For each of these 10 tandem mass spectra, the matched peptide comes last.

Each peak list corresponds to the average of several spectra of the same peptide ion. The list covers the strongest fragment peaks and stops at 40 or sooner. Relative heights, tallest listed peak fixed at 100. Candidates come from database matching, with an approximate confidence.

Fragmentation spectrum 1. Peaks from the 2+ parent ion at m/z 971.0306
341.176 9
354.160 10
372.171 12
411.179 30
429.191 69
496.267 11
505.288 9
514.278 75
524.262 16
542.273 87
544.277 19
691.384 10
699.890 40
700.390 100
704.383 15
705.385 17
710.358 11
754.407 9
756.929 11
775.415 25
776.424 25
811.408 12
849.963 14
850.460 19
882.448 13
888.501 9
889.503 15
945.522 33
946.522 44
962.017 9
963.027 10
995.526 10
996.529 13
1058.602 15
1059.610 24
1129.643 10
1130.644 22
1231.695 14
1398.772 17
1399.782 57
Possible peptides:
* EIEGLPATALGLAAQ[Deamidated]TAVSK 99%
Identified fragments:
| m/z | ion |
|---|---|
| 341.176 | internal-PATA |
| 354.160 | b(3)-H2O+ |
| 372.171 | b(3)+ |
| 411.179 | b(4)-H2O+ |
| 429.191 | b(4)+ |
| 505.288 | y(5)+ |
| 514.278 | a(5)+ |
| 524.262 | b(5)-H2O+ |
| 542.273 | b(5)+ |
| 691.384 | y(15)-H2O++ |
| 700.390 | y(15)++ |
| 705.385 | y(7)+ |
| 710.358 | b(7)+ |
| 756.929 | y(16)++ |
| 776.424 | y(8)+ |
| 811.408 | b(8)+ |
| 849.963 | y(18)++ |
| 850.460 | y(18)++ isotope |
| 882.448 | b(9)+ |
| 889.503 | y(9)+ |
| 946.522 | y(10)+ |
| 962.017 | p-H2O++ |
| 995.526 | b(10)+ |
| 1059.610 | y(11)+ |
| 1130.644 | y(12)+ |
| 1231.695 | y(13)+ |
| 1399.782 | y(15)+ |

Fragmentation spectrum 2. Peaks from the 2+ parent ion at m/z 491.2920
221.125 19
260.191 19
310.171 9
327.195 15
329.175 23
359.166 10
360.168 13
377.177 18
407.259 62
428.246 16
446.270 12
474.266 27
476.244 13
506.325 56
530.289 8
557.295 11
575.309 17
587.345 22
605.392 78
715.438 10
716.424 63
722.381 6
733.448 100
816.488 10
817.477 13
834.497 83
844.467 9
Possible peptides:
* FTQVVFLK 99%
Identified fragments:
| m/z | ion |
|---|---|
| 221.125 | a(2)+ |
| 260.191 | y(2)+ |
| 327.195 | internal-QVV |
| 329.175 | internal-TQV |
| 359.166 | b(3)-H2O+ |
| 377.177 | b(3)+ |
| 407.259 | y(3)+ |
| 428.246 | internal-TQVV |
| 474.266 | internal-QVVF |
| 476.244 | b(4)+ |
| 506.325 | y(4)+ |
| 557.295 | b(5)-H2O+ |
| 575.309 | b(5)+ |
| 605.392 | y(5)+ |
| 716.424 | y(6)-NH3+ |
| 722.381 | b(6)+ |
| 733.448 | y(6)+ |
| 816.488 | y(7)-H2O+ |
| 834.497 | y(7)+ |

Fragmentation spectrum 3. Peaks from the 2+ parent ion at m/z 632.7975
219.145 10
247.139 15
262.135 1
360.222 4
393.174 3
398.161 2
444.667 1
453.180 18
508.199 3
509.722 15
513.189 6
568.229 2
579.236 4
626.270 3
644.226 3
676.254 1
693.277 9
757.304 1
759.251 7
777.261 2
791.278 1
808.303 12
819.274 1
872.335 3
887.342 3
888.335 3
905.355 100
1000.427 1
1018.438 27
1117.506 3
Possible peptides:
* FVLPDNADMDK 99%
Identified fragments:
| m/z | ion |
|---|---|
| 219.145 | a(2)+ |
| 247.139 | b(2)+ |
| 262.135 | y(2)+ |
| 360.222 | b(3)+ |
| 393.174 | y(3)+ |
| 398.161 | internal-PDNA |
| 444.667 | y(8)-NH3++ |
| 453.180 | y(8)++ |
| 508.199 | y(4)+ |
| 509.722 | y(9)++ |
| 513.189 | internal-PDNAD |
| 579.236 | y(5)+ |
| 644.226 | internal-PDNADM |
| 676.254 | y(6)-NH3+ |
| 693.277 | y(6)+ |
| 791.278 | y(7)-NH3+ |
| 808.303 | y(7)+ |
| 887.342 | y(8)-H2O+ |
| 888.335 | y(8)-NH3+ |
| 905.355 | y(8)+ |
| 1000.427 | y(9)-H2O+ |
| 1018.438 | y(9)+ |
| 1117.506 | y(10)+ |

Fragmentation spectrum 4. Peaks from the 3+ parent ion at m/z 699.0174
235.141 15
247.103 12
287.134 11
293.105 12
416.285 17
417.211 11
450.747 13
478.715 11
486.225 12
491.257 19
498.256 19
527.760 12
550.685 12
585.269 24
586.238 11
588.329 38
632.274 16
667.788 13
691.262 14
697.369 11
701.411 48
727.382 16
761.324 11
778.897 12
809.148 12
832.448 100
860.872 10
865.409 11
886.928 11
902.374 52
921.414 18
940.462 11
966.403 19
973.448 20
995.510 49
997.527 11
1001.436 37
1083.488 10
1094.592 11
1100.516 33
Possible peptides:
* GASGNVATEDVVYMLN[Deamidated]GLGVK 90%
Identified fragments:
| m/z | ion |
|---|---|
| 416.285 | y(4)+ |
| 486.225 | b(6)+ |
| 498.256 | y(9)++ |
| 588.329 | y(6)+ |
| 701.411 | y(7)+ |
| 832.448 | y(8)+ |
| 902.374 | b(10)+ |
| 940.462 | y(18)++ |
| 973.448 | a(11)+ |
| 995.510 | y(9)+ |
| 1001.436 | b(11)+ |
| 1083.488 | b(12)-NH3+ |
| 1094.592 | y(10)+ |
| 1100.516 | b(12)+ |

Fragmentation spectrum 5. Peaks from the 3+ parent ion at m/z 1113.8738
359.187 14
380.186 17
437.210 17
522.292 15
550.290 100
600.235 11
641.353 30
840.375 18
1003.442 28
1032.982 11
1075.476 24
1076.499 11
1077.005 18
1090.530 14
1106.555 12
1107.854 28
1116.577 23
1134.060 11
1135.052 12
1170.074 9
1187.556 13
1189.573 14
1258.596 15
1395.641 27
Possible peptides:
* EHLGIPEWQVFGGSWGSTLALAYSQEHPDK 90%
Identified fragments:
| m/z | ion |
|---|---|
| 359.187 | y(3)+ |
| 380.186 | b(3)+ |
| 437.210 | b(4)+ |
| 522.292 | a(5)+ |
| 550.290 | b(5)+ |
| 840.375 | y(7)+ |
| 1003.442 | y(8)+ |
| 1032.982 | b(19)-NH3++ |
| 1077.005 | b(20)++ |
| 1090.530 | b(9)+ |
| 1107.854 | p-H2O+++ |
| 1187.556 | y(10)+ |
| 1189.573 | b(10)+ |
| 1258.596 | y(11)+ |
| 1395.641 | y(25)++ |

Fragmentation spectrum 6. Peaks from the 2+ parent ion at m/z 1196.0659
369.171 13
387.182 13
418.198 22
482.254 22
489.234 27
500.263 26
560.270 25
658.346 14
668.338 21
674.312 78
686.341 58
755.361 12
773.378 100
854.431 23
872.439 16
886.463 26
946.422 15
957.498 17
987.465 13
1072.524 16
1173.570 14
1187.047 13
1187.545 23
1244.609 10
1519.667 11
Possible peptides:
* GDITLWSVDC[Carbamidomethyl]ATDAIVNAANER 99%
Identified fragments:
| m/z | ion |
|---|---|
| 369.171 | b(4)-H2O+ |
| 387.182 | b(4)+ |
| 418.198 | y(3)+ |
| 482.254 | b(5)-H2O+ |
| 489.234 | y(4)+ |
| 500.263 | b(5)+ |
| 560.270 | y(5)+ |
| 658.346 | a(6)+ |
| 674.312 | y(6)+ |
| 686.341 | b(6)+ |
| 755.361 | b(7)-H2O+ |
| 773.378 | b(7)+ |
| 854.431 | b(8)-H2O+ |
| 872.439 | b(8)+ |
| 886.463 | y(8)+ |
| 946.422 | y(17)++ |
| 957.498 | y(9)+ |
| 987.465 | b(9)+ |
| 1072.524 | y(10)+ |
| 1173.570 | y(11)+ |
| 1187.047 | p-H2O++ |
| 1187.545 | p-NH3++ |
| 1244.609 | y(12)+ |
| 1519.667 | y(14)+ |

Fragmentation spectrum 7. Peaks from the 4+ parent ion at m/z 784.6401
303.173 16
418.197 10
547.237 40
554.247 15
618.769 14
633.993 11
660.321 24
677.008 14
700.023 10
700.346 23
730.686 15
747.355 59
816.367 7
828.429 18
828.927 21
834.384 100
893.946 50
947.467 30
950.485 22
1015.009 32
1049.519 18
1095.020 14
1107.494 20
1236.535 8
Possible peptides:
* GAGPALRPHLPELVSC[Carbamidomethyl]MLEC[Carbamidomethyl]LSSLEDQR 90%
Identified fragments:
| m/z | ion |
|---|---|
| 303.173 | y(2)+ |
| 418.197 | y(3)+ |
| 547.237 | y(4)+ |
| 554.247 | y(9)++ |
| 618.769 | y(10)++ |
| 633.993 | b(18)+++ |
| 660.321 | y(5)+ |
| 677.008 | b(19)+++ |
| 747.355 | y(6)+ |
| 816.367 | y(7)-H2O+ |
| 828.429 | b(16)++ |
| 828.927 | b(16)++ isotope |
| 834.384 | y(7)+ |
| 893.946 | b(17)++ |
| 947.467 | y(8)+ |
| 950.485 | b(18)++ |
| 1015.009 | b(19)++ |
| 1095.020 | b(20)++ |
| 1107.494 | y(9)+ |
| 1236.535 | y(10)+ |

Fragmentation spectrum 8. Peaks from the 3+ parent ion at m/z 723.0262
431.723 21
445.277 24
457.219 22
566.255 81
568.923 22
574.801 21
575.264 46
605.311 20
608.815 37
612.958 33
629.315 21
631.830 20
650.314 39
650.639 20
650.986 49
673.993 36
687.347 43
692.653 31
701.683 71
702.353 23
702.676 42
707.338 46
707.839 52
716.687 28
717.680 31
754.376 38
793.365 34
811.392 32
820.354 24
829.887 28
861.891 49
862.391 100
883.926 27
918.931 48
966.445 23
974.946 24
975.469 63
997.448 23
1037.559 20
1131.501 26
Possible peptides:
* FAIIHGDGPKPDVSFYTM[Oxidation]R 90%
Identified fragments:
| m/z | ion |
|---|---|
| 445.277 | b(4)+ |
| 566.255 | y(9)++ |
| 650.314 | y(17)+++ |
| 650.639 | y(17)+++ isotope |
| 673.993 | y(18)+++ |
| 701.683 | p-CH4SO+++ |
| 707.338 | y(12)++ |
| 707.839 | y(12)++ isotope |
| 754.376 | b(7)+ |
| 793.365 | y(14)++ |
| 811.392 | b(8)+ |
| 820.354 | y(6)+ |
| 829.887 | y(15)-CH4SO++ |
| 861.891 | y(15)++ |
| 862.391 | y(15)++ isotope |
| 966.445 | y(17)-NH3++ |
| 1131.501 | y(9)+ |

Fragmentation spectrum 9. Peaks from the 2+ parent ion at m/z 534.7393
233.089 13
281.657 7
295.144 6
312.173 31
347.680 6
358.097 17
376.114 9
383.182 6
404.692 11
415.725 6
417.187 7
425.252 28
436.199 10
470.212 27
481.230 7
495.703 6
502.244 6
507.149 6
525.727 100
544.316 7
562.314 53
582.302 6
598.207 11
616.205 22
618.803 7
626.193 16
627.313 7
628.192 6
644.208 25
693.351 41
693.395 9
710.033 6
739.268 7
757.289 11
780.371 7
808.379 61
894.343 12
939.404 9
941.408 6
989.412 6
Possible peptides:
* EMDMHIHR 99%
Identified fragments:
| m/z | ion |
|---|---|
| 233.089 | a(2)+ |
| 281.657 | y(4)++ |
| 295.144 | y(2)-NH3+ |
| 312.173 | y(2)+ |
| 358.097 | b(3)-H2O+ |
| 376.114 | b(3)+ |
| 404.692 | y(6)++ |
| 425.252 | y(3)+ |
| 470.212 | y(7)++ |
| 507.149 | b(4)+ |
| 525.727 | p-H2O++ |
| 562.314 | y(4)+ |
| 616.205 | a(5)+ |
| 626.193 | b(5)-H2O+ |
| 644.208 | b(5)+ |
| 693.351 | y(5)+ |
| 739.268 | b(6)-H2O+ |
| 757.289 | b(6)+ |
| 808.379 | y(6)+ |
| 894.343 | b(7)+ |
| 939.404 | y(7)+ |

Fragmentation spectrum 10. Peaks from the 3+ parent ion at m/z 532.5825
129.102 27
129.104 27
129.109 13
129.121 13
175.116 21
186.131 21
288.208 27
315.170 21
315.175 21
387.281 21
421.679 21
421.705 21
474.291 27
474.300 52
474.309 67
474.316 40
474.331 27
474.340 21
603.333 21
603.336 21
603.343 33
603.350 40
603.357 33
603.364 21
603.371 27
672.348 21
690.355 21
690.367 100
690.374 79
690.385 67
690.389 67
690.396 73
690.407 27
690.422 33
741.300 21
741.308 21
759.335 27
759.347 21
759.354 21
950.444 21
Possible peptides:
* GKEGASDGGM[Oxidation]SESVIR 99%
Identified fragments:
| m/z | ion |
|---|---|
| 175.116 | y(1)+ |
| 186.131 | b(2)+ |
| 288.208 | y(2)+ |
| 315.170 | b(3)+ |
| 387.281 | y(3)+ |
| 474.300 | y(4)+ |
| 603.343 | y(5)+ |
| 672.348 | y(6)-H2O+ |
| 690.374 | y(6)+ |
| 741.308 | b(9)-H2O+ |
| 759.335 | b(9)+ |

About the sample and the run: Biological source: Zea mays. Tandem mass spectra were obtained by CID.